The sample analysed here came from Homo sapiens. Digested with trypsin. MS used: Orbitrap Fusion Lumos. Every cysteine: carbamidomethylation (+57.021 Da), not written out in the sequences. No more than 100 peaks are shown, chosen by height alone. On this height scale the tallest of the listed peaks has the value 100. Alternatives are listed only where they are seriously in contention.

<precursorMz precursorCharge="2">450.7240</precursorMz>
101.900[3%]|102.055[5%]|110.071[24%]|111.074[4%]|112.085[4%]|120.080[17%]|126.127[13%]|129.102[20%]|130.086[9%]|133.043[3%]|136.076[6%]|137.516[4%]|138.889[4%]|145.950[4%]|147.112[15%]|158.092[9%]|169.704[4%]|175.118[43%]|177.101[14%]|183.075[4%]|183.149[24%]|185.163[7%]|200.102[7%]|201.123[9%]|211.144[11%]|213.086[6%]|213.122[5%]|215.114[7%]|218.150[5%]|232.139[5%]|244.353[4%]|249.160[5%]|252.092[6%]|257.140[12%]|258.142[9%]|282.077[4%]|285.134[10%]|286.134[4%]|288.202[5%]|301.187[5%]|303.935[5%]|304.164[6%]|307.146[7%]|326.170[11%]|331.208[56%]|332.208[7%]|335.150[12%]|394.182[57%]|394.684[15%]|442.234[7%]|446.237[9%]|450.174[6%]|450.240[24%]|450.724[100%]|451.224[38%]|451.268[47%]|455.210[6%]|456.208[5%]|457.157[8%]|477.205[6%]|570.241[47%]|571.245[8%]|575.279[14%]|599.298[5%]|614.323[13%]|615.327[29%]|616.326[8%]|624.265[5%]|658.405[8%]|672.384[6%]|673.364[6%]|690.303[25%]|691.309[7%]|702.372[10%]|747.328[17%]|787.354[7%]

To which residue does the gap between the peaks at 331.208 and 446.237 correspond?
Here the gap is 115.029, a match for aspartate (D) with its residue mass of 115.027.

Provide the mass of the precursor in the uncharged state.
899.433 Da [(m/z − 1.00728) × 2].

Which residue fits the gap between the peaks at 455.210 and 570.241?
A difference of 115.031 is observed; it matches aspartate (D), residue mass 115.027.

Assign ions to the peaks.
102.055 [E immonium], 112.085 [R-NH3 immonium], 158.092 [y1-NH3], 175.118 [y1], 215.114 [y2-NH3], 232.139 [y2], 326.170 [b3], 331.208 [y3], 446.237 [y4], 450.724 [p 2+], 451.224 [p 2+ iso1], 455.210 [b4], 570.241 [b5], 571.245 [b5 iso1], 575.279 [y5]

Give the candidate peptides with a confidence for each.
PVEEDVGR - near certain

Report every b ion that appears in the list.
b3, b4 and b5.